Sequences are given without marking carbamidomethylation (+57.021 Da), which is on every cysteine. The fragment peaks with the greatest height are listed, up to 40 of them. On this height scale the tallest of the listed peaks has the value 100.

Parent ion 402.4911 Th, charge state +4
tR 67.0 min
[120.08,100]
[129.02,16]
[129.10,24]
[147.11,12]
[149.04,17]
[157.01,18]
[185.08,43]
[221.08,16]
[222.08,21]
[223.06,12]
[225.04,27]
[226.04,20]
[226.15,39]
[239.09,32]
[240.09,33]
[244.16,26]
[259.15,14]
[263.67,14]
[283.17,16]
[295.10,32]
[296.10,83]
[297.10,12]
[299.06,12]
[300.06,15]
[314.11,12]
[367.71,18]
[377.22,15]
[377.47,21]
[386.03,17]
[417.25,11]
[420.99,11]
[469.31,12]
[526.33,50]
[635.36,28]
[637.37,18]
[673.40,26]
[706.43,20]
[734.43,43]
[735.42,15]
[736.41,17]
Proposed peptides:
  TPLRPGGGVVFGPKPK (confidence 0.90)
Calculated mass: 1605.9355 Da
Precursor mass error: -0.1 ppm
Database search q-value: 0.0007
Order taken from the database: P2-P5, P13-K14
What each peak is: 120.08 (immonium F) | 129.10 (y1-H2O) | 147.11 (y1) | 226.15 (y2-H2O) | 244.16 (y2) | 263.67 (y5²⁺) | 283.17 (b5²⁺) | 377.22 (y15⁴⁺) | 377.47 (y15⁴⁺ M+1) | 469.31 (y4) | 526.33 (y5) | 673.40 (y6) | 736.41 (b8)

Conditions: Conditions of this sample: organism: Nicotiana benthamiana. Enzymatic digestion was performed using trypsin. Instrument: Orbitrap Exploris 480, HCD.